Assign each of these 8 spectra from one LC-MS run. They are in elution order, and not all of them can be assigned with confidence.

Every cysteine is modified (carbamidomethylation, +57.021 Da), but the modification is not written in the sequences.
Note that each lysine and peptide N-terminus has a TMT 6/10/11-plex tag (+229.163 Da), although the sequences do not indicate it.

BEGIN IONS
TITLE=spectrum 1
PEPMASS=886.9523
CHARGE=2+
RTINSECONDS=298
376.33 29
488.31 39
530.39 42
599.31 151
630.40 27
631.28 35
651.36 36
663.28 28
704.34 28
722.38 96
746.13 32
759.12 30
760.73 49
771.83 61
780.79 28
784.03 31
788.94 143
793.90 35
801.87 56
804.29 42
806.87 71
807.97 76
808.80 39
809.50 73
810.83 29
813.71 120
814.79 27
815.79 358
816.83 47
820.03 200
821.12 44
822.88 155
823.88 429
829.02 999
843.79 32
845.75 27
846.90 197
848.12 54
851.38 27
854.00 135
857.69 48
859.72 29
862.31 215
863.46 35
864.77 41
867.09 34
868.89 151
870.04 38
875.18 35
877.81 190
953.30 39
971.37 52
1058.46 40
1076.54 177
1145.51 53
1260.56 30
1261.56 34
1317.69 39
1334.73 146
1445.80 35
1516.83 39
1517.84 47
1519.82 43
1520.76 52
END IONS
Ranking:
1. SGRS[Phospho]PQEASSTK, probability 90%
Modified residues: phosphorylation on S4
Elemental formula: C64[13C]8H124N19[15N]2O28P
Measured neutral mass: 1771.890 Da
Peak assignments:
ion	m/z
y1	376.33
b3	530.39
b4-98	599.31
y4	651.36
y5-18	704.34
y5	722.38
y6	851.38
parent-18^2+	877.81
y8-18	1058.46
y8	1076.54
y9-98	1145.51

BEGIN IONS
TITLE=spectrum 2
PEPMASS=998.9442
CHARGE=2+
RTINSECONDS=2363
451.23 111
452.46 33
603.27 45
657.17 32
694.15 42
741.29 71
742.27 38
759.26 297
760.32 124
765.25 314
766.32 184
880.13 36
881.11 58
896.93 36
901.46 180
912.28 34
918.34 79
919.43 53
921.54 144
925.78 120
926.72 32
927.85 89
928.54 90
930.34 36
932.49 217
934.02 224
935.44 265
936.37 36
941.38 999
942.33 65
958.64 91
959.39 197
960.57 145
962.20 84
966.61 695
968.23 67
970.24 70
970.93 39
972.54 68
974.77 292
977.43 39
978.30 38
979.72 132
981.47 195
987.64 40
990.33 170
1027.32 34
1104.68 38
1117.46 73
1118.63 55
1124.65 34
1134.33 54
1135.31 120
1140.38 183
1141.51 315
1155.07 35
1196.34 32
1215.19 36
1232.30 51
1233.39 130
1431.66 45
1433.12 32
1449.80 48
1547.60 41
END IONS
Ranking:
1. GTNTSS[Phospho]PYDAGADYLR, probability 65%
2. GTNTS[Phospho]SPYDAGADYLR, probability 20%
Measured neutral mass: 1995.874 Da
Peak assignments for the leading candidate:
ion	m/z
y3	451.23
b4	603.27
y6	694.15
b6-98	759.26
b6-98 13C	760.32
y7	765.25
y7 13C	766.32
b8	1117.46
b8 13C	1118.63
b9-98	1134.33
y10	1140.38
b9	1232.30
b12	1431.66

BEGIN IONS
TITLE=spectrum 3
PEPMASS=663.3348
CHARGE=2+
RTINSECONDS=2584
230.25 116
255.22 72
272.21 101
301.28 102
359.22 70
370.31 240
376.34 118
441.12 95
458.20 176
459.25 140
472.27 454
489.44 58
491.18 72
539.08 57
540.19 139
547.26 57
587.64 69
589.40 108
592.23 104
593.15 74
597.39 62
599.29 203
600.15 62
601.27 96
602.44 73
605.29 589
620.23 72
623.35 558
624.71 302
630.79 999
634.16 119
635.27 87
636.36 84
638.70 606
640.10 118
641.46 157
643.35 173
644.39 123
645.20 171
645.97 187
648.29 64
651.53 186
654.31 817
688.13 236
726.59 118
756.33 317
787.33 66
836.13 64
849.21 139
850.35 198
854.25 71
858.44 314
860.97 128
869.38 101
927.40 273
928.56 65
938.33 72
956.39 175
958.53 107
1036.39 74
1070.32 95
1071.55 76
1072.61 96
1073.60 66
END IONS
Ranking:
1. AS[Phospho]AVSELSPR, probability 99%
Modified residues: phosphorylation on S2
Elemental formula: C50[13C]4H94N14[15N]O21P
Measured neutral mass: 1324.655 Da
Peak assignments:
ion	m/z
y2-17	255.22
y2	272.21
b1	301.28
y3	359.22
b2-98	370.31
b3-98	441.12
y4	472.27
b3	539.08
b4-98	540.19
y5	601.27
b4-18	620.23
parent-18^2+	654.31
y6	688.13
b6-98	756.33
y7	787.33
b6	854.25
y8	858.44
b7-98	869.38
y9-98	927.40
y9-98 13C	928.56
b8-98	956.39
b8-18	1036.39

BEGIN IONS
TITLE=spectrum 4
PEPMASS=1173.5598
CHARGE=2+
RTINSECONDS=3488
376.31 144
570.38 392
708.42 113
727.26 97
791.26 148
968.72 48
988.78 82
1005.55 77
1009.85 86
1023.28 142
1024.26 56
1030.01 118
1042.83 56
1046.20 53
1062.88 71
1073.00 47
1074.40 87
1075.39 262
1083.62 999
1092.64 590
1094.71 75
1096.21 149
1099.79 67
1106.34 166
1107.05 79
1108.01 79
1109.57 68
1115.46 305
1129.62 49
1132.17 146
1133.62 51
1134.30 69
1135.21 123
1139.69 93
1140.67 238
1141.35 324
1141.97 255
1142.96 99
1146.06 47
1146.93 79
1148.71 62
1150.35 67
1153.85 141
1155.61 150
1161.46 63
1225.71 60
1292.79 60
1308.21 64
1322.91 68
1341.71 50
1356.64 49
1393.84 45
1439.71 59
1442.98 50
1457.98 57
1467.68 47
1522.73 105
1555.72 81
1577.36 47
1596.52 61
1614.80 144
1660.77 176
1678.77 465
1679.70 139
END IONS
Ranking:
1. M[Oxidation]EIGDTLSTAEESS[Phospho]PPK, probability 90%
2. M[Oxidation]EIGDTLSTAEES[Phospho]SPPK, probability 10%
Modified residues: oxidation on M1 and phosphorylation on S14
Elemental formula: C90[13C]8H163N20[15N]2O39PS
Measured neutral mass: 2345.105 Da
Peak assignments for the leading candidate:
ion	m/z
y1	376.31
y3	570.38
b5	791.26
b7	1005.55
b8-18	1074.40
b8	1092.64
y8	1153.85
y10	1341.71
y11-98	1356.64
b11	1393.84
y12-98	1457.98
b12	1522.73
y12	1555.72
b14-98	1678.77
b14-98 13C	1679.70

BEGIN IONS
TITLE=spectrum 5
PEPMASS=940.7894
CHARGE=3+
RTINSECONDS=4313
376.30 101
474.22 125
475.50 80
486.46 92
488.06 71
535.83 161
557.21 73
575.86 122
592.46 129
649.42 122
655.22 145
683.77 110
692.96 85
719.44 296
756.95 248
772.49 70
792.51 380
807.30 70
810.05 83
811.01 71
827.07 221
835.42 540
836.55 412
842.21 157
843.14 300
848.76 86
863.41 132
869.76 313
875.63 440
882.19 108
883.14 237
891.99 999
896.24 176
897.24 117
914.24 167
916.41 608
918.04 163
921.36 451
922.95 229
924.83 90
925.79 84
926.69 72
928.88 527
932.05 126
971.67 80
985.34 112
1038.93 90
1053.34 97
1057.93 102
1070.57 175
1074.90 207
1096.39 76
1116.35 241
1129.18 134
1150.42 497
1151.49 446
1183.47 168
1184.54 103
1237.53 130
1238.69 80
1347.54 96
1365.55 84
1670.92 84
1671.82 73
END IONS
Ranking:
1. EIGGGEAGAVIGGSAGASPPSTLT[Phospho]PDSR, probability 80%
Measured neutral mass: 2819.346 Da
Peak assignments:
ion	m/z
y4	474.22
b10^2+	535.83
y5-98	557.21
y10^2+	575.86
b11^2+	592.46
b13^2+	649.42
y5	655.22
b14-18^2+ or y13^2+	683.77
b14^2+	692.96
b16^2+	756.95
b6	772.49
b17^2+	792.51
y18-98^2+ or b18-18^2+	827.07
b7	843.14
y18^2+ or b19-18^2+	875.63
y19-18^2+	916.41
b9	971.67
y9	1053.34
b10	1070.57
y10	1150.42
y10 13C	1151.49
b11	1183.47
b11 13C	1184.54
y11	1237.53
y11 13C	1238.69
y13-18	1347.54
y13	1365.55
b18	1670.92
b18 13C	1671.82

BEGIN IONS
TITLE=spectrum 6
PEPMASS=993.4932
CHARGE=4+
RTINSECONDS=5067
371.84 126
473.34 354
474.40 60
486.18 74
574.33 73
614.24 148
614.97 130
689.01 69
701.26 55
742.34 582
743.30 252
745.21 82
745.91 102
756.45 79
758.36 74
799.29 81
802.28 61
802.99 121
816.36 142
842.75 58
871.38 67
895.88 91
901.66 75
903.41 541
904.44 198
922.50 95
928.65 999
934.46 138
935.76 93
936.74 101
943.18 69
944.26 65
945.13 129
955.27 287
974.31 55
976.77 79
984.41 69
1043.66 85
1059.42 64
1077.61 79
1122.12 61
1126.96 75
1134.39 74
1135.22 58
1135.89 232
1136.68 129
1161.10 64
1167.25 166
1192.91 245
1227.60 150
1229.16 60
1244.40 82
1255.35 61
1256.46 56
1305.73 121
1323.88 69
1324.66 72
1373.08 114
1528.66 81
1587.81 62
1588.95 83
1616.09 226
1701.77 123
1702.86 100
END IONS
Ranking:
1. SQEELSPS[Phospho]PPLLNPSTPQSTESQPTTGEPATPK, probability 80%
2. SQEELS[Phospho]PSPPLLNPSTPQSTESQPTTGEPATPK, probability 10%
Measured neutral mass: 3969.944 Da
Peak assignments for the leading candidate:
ion	m/z
y5^2+	371.84
y2	473.34
y2 13C	474.40
y10^2+	614.24
y5	742.34
y5 13C	743.30
b5-17	799.29
b5	816.36
y6	871.38
b6	903.41
b6 13C	904.44
y7	928.65
b16-98^2+	945.13
y18^2+	1043.66
y20^2+	1135.89
y21^2+	1192.91
y10	1227.60
y23^2+	1305.73
b23-98^2+	1323.88
b23^2+	1373.08
b12	1587.81
b13	1701.77
b13 13C	1702.86

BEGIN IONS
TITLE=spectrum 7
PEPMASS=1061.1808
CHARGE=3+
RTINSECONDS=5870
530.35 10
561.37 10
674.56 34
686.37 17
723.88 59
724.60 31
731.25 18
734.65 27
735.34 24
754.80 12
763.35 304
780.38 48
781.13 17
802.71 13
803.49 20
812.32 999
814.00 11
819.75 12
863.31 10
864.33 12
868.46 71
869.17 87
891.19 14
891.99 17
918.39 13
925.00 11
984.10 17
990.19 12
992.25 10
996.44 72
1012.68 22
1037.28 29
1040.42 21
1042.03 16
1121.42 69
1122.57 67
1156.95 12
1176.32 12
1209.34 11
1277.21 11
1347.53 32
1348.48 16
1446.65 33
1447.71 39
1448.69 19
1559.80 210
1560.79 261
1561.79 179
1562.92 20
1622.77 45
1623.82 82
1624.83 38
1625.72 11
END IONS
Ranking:
1. FEEVEEEPEVIPGPPSES[Phospho]PGM[Oxidation]LTK, probability 75%
2. FEEVEEEPEVIPGPPS[Phospho]ESPGM[Oxidation]LTK, probability 10%
Measured neutral mass: 3180.521 Da
Peak assignments for the leading candidate:
ion	m/z
b10^2+	723.88
y12^2+	763.35
b11^2+	780.38
y13^2+	812.32
y14^2+	868.46
y15-98^2+	869.17
y7-18	1040.42
b7	1121.42
b9	1347.53
b9 13C	1348.48
b10	1446.65
b11	1559.80
y13	1622.77

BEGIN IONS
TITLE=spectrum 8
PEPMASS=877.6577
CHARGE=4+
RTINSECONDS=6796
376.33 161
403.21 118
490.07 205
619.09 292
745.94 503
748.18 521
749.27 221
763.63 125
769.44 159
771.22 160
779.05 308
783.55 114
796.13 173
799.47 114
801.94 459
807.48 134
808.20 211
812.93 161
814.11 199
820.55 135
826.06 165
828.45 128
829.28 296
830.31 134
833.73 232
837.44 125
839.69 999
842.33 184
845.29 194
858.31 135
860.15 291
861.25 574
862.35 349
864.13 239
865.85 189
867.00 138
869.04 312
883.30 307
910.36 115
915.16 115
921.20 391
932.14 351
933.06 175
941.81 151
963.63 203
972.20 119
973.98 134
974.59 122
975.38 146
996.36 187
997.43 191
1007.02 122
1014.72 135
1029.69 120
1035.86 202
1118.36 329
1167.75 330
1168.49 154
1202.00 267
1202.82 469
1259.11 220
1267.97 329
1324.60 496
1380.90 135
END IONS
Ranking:
1. CGLGQENS[Phospho]DNEHLVENEVSLLLEESDLR, probability 75%
2. CGLGQENSDNEHLVENEVS[Phospho]LLLEESDLR, probability 15%
Measured neutral mass: 3506.602 Da
Peak assignments for the leading candidate:
ion	m/z
y3	403.21
y4	490.07
y5	619.09
y6	748.18
y6 13C	749.27
y7	861.25
y7 13C	862.35
b14-98^2+	883.30
b14^2+	932.14
y8	974.59
b15^2+	996.36
b18-98^2+ or b17^2+	1118.36
b18^2+	1167.75
b19-18^2+	1202.00
b20^2+	1267.97
b22^2+	1380.90

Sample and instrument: Sample species: Homo sapiens. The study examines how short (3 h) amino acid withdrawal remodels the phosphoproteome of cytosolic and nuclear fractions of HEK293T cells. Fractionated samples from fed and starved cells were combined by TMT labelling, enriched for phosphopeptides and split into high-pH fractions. Conditions of this sample: strain: HEK293T; material: cells; extract: phosphopeptide enrichment (Fe-NTA); fraction: 4. Proteolytic enzyme: trypsin. Mass spectrometer Orbitrap Fusion Lumos, fragmentation CID. Fragments were measured at unit resolution, so match them within 0.5 m/z.